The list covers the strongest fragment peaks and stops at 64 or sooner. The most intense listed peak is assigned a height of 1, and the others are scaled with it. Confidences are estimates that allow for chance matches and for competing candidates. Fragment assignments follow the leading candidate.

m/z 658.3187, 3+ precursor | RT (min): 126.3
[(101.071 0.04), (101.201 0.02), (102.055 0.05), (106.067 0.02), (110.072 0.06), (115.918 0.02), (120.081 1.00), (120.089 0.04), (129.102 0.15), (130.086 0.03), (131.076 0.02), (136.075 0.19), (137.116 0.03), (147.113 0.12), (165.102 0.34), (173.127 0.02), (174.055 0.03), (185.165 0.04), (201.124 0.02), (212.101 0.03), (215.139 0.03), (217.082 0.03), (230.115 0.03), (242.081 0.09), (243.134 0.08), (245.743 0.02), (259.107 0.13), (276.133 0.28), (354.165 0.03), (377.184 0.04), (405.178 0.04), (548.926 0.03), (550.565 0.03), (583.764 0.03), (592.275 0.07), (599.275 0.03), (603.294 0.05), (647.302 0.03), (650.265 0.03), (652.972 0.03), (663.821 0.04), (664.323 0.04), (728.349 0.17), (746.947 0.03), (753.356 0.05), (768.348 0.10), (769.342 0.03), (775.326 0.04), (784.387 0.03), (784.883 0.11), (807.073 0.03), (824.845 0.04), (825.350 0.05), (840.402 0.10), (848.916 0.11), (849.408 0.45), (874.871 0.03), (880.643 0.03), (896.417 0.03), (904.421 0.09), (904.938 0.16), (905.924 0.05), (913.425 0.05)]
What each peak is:
* 147.113 = y1
* 768.348 = y6
* 663.821 = y11 2+
* 728.349 = y12 2+
* 784.883 = y13 2+
* 913.425 = y15 2+
* 276.133 = b2
* 405.178 = b3
* 647.302 = b5
* 603.294 = b10 2+
* 849.408 = b14 2+
* 129.102 = y1-H2O
* 130.086 = y1-NH3
* 904.421 = y15-H2O 2+
* 904.938 = y15-NH3 2+
* 259.107 = b2-NH3
* 840.402 = b14-H2O 2+
* 377.184 = a3
* 215.139 = internal TL
* 217.082 = internal ES
* 243.134 = internal EL
* 101.071 = Q immonium
* 102.055 = E immonium
* 120.081 = F immonium
* 664.323 = y11 2+ M+1
Putative peptide: FQELESETLKSEEFQ[+0.9840]K (prob. 99%)
Precursor mass error: +1.5 ppm | Share of listed intensity explained: 65% | Bond coverage: 8 of 15 | Species: Homo sapiens

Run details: This one is from Homo sapiens. Conditions of this sample: material: FFPE prostate tissue; method: super-SILAC spike-in, SAX fractionation, Q Exactive. The digest was prepared with trypsin. Which fragmentation method? HCD.